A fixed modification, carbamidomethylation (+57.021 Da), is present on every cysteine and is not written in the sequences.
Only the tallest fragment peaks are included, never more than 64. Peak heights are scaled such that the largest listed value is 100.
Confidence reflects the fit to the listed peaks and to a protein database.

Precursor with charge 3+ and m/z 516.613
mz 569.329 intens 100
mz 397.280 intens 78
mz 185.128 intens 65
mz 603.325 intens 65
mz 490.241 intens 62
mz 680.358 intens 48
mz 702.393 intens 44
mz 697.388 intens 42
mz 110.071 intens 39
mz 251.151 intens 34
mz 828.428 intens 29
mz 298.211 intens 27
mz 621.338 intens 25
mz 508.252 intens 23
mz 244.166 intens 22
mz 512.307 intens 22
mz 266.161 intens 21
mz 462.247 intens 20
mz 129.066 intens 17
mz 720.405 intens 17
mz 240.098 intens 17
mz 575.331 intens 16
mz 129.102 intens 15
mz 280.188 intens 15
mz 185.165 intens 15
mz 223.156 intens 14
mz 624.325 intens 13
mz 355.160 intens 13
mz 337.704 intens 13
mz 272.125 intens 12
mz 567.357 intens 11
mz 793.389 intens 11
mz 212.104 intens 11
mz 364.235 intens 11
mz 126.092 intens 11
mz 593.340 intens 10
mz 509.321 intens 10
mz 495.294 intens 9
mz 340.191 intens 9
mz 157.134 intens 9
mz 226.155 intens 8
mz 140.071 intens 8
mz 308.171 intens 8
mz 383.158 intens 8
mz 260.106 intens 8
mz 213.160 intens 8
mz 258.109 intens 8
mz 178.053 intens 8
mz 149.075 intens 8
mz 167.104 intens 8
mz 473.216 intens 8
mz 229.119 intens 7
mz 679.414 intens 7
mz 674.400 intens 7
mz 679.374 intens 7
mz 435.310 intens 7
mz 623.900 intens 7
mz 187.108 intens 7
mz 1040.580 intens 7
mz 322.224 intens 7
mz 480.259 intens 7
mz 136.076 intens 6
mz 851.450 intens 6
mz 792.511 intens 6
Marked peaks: 110.071 = imm H, 185.128 = y1+, 185.165 = internal LV-CO, 213.160 = internal LV, 223.156 = internal LH-CO, 240.098 = b2-H2O+, 251.151 = internal LH, 258.109 = b2+, 260.106 = internal MQ, 272.125 = internal GDV, 298.211 = y2+, 340.191 = y6-H2O++, 364.235 = internal LHL, 397.280 = y3+, 480.259 = a4+, 490.241 = b4-H2O+, 508.252 = b4+, 512.307 = y4+, 569.329 = y5+, 593.340 = a5+, 603.325 = b5-H2O+, 621.338 = b5+, 679.374 = y6-H2O+, 680.358 = y6-NH3+, 697.388 = y6+, 702.393 = b6-H2O+, 720.405 = b6+, 828.428 = y7+, 851.450 = b7+, 1040.580 = y9+
Sequences that fit:
  EQLHLVMQGDVIR(+10.01) 99%
Calculated mass: 1546.8165 Da
Share of listed intensity explained: 70%
Backbone bonds with an ion: 10 of 12
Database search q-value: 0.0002
Protein: Myb-binding protein 1A (MYBBP1A, Q9BQG0)
Residues: 319-331
Taxon: Homo sapiens
Measured neutral mass: 1546.817 Da
Order taken from the database: E1-Q2, L3-H4

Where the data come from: Biological source: Homo sapiens. The study identifies proteins bound to the translation initiation factor eIF4A1 in HEK293 cells. Lysates from unlabelled naive cells and heavy-labelled cells expressing SBP-tagged eIF4A1 were subjected to streptavidin pulldown and pooled for a single SILAC LC-MS/MS analysis. Experimental condition: strain: HEK293; material: cells; extract: streptavidin pulldown; silac mix: light naive cells vs heavy SBP-tagged eIF4A1-expressing cells. Proteins were digested with trypsin. Spectra from Q Exactive.